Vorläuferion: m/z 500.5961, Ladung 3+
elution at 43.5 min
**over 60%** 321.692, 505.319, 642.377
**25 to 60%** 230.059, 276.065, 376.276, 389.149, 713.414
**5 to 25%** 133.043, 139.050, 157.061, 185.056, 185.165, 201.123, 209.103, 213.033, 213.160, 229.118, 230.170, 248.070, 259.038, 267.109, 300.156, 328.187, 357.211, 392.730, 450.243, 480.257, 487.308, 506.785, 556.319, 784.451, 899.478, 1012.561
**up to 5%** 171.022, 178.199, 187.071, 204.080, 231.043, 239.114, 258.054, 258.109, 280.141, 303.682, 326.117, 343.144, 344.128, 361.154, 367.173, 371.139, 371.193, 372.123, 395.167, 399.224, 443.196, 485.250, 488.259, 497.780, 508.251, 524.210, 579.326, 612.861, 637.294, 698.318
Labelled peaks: 376.276: y1 +K(+229.16), 505.319: y2 +E, 642.377: y3 +H, 321.692: y3²⁺, 713.414: y4 +A, 357.211: y4²⁺, 784.451: y5 +A, 392.730: y5²⁺, 899.478: y6 +D, 450.243: y6²⁺, 1012.561: y7 +L, 506.785: y7²⁺, 556.319: y8²⁺ +V, 612.861: y9²⁺ +L, 276.065: b2 +C(+57.02)D, 389.149: b3 +L, 487.308: y2-H2O, 497.780: y7-H2O²⁺, 258.054: b2-H2O, 371.139: b3-H2O, 698.318: b6-H2O, 133.043: a1, 248.070: a2, 361.154: a3, 185.165: internal LV-CO, 187.071: internal DA, 201.123: internal DL-CO, 209.103: internal AH, 213.160: internal LV, 229.118: internal DL, 239.114: internal HE-CO, 258.109: internal DAA, 267.109: internal HE, 280.141: internal AAH, 300.156: internal LDA, 328.187: internal DLV, 371.193: internal LDAA, 395.167: internal DAAH, 399.224: internal VLDA, 230.170: intact tag
Proposed sequence: C(+57.02)DLVLDAAHEK(+229.16) (99%)
Modifications: carbamidomethylation on C1 and a TMT 6/10/11-plex tag on K11
Chemical formula: C61[13C]4H107N16[15N]O21S
Precursor mass error: +0.8 ppm
Matched intensity: 84%
Bond coverage: 9 of 10
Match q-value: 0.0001
Protein: Ataxin-2 (Atxn2, O70305)
Residues: 271-281
Precursor neutral mass: 1498.766 Da
Order not shown by the fragments: C1-D2

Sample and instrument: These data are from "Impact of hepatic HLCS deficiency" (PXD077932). Organism(s): Mus musculus. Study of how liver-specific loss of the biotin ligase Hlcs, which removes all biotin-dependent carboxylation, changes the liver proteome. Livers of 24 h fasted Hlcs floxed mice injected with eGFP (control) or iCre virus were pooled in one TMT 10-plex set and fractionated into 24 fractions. The sample: run type: fraction series; material: liver; genotype: Hlcs floxed; time: 24 h fasted; tmt mix: eGFP-injected control and iCre-injected Hlcs liver knockout; fraction: 8. The protease used was trypsin. Spectra were acquired by HCD fragmentation; the instrument was Orbitrap Fusion Lumos.